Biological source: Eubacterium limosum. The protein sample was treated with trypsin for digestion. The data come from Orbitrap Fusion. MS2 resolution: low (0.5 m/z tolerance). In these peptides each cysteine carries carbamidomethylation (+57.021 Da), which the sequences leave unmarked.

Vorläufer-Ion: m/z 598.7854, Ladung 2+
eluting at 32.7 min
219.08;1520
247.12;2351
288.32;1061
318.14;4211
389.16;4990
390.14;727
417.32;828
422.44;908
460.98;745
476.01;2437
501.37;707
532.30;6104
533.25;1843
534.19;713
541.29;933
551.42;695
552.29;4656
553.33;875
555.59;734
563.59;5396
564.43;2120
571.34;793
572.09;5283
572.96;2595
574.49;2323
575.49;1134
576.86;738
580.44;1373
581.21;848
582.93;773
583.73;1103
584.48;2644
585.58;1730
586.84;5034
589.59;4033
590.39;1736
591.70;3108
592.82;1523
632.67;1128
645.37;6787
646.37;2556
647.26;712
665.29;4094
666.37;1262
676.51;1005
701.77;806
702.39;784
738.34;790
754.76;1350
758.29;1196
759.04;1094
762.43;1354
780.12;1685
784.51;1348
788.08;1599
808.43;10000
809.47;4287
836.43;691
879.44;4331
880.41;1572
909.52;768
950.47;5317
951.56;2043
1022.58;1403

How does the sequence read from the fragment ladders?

For precursor m/z 598.7854 and charge 2+: neutral mass 1195.556 Da.

Reading the y ions from the C-terminus, with water plus a proton (19.018) as the start:
y2 288.32: +269.30 = a gap that could be L/I + R
y3 417.32: +129.00 = E
y4 532.30: +114.98 = D
y5 645.37: +113.07 = L/I
y6 808.43: +163.06 = Y
y7 879.44: +71.01 = A
y8 950.47: +71.03 = A
Interval from the last y ion to the full peptide (MH+): 246.09 = a gap that could be D + M, or F + V, or M(+15.99) + V

Here is the b series, read from the N-terminus and starting from a proton (1.007):
b2 247.12: +246.11 = a gap that could be D + M, or F + V, or M(+15.99) + V
b3 318.14: +71.02 = A
b4 389.16: +71.02 = A
b5 552.29: +163.13 = Y
b6 665.29: +113.00 = L/I
b8 909.52: +244.23 = a gap that could be D + E, or F + P, or L/I + M, or M(+15.99) + P
b9 1022.58: +113.06 = L/I
End of the b ladder to MH+ - H2O: 155.97 = R

Sequence with mass gaps: <gap 246.11>AAYLDELR. L stands for leucine or isoleucine, which have the same mass.

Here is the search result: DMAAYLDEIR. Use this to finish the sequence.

246.11 Da is DM, whose residues add up to 246.067.
Its calculated mass is 1195.554 Da, and the precursor gives 1195.556.

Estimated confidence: near certain
Explained peaks: {"288.32": "y2", "417.32": "y3", "532.30": "y4", "645.37": "y5", "808.43": "y6", "879.44": "y7", "950.47": "y8", "476.01": "y8++", "541.29": "y9++", "247.12": "b2", "318.14": "b3", "389.16": "b4", "552.29": "b5", "665.29": "b6", "909.52": "b8", "1022.58": "b9", "219.08": "a2", "589.59": "p-H2O++", "390.14": "b4 isotope", "533.25": "y4 isotope", "553.33": "b5 isotope", "646.37": "y5 isotope", "666.37": "b6 isotope", "809.47": "y6 isotope", "880.41": "y7 isotope", "951.56": "y8 isotope"}